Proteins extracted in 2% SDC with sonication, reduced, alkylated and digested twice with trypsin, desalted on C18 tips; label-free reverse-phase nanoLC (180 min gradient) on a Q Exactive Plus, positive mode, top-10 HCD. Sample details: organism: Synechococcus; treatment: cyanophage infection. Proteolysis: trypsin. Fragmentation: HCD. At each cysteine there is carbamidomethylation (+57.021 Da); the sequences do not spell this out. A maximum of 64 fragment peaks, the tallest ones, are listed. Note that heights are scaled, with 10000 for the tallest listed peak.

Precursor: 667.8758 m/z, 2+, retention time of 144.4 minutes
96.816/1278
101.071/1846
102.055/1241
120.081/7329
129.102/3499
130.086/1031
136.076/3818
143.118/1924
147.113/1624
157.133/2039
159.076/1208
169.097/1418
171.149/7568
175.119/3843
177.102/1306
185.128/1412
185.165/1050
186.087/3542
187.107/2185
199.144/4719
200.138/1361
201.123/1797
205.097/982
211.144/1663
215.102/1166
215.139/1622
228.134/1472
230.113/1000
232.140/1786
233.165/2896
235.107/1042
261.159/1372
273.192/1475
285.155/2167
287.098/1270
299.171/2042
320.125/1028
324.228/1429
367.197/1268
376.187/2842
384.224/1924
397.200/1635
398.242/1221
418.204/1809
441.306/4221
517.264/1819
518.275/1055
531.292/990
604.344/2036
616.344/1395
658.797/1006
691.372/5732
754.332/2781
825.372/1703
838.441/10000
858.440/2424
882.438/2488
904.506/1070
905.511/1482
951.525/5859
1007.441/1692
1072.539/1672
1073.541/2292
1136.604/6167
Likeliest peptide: VVGQLFSSAALSR - 0.99
PTMs: none | Calculated mass: 1333.7354 Da | Mass error: +1.2 ppm | Matched intensity: 44% | Cleavages seen: 6 of 12 | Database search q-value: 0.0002 | Neutral mass: 1333.737 Da | Order not shown by the fragments: G3-Q4, S8-S12
Matched peaks: 101.071 imm Q, 120.081 imm F, 171.149 a2, 175.119 y1, 199.144 b2, 230.113 internal-SAA, 285.155 internal-VGQ, 299.171 internal-GQL, 367.197 b4-17, 384.224 b4, 398.242 internal-VGQL, 531.292 y10-18^2, 604.344 y6, 691.372 y7, 838.441 y8, 951.525 y9, 1136.604 y11